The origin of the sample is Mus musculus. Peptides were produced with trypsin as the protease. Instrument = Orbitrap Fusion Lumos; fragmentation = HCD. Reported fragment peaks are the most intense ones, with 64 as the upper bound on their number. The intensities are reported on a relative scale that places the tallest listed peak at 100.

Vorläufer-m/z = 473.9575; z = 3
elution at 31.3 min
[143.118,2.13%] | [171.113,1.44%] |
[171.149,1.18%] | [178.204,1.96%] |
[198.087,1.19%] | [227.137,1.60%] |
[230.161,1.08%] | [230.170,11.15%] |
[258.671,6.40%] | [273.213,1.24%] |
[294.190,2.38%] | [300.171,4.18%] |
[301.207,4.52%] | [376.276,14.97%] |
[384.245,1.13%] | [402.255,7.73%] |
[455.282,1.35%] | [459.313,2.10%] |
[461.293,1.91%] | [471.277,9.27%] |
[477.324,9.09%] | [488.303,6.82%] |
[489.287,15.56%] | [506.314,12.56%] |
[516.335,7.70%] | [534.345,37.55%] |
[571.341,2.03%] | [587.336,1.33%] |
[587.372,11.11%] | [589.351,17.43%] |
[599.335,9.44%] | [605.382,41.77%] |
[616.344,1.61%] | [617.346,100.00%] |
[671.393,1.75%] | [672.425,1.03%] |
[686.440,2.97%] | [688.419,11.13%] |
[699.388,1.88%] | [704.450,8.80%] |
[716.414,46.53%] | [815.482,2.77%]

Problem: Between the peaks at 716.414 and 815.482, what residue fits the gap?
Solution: The two peaks differ by 99.068; this matches valine (V), residue mass 99.068.

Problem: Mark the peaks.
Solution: 143.12: internal VA-CO | 171.11: internal VA | 230.16: y2-H2O++ | 230.17: cleaved tag | 258.67: y3-H2O++ | 273.21: a1 | 294.19: y4-H2O++ | 301.21: b1 | 376.28: y1 | 384.25: b2-H2O | 402.26: b2 | 459.31: y2-H2O | 461.29: a3 | 471.28: b3-H2O | 477.32: y2 | 489.29: b3 | 516.34: y3-H2O | 534.35: y3 | 587.37: y4-H2O | 589.35: a4 | 599.34: b4-H2O | 605.38: y4 | 617.35: b4 | 686.44: y5-H2O | 688.42: a5 | 699.39: b5-NH3 | 704.45: y5 | 716.41: b5 | 815.48: b6

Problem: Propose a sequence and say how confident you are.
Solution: (+229.16)-ATSQVVAGTK(+229.16)
Certainty: 99%

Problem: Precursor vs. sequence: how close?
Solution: m/z calculated: 473.9572. Resulting error: +0.6 ppm.

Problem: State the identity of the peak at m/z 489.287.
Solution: Peak m/z 489.287 -> b3: the first 3 residues (ATS), charge 1+.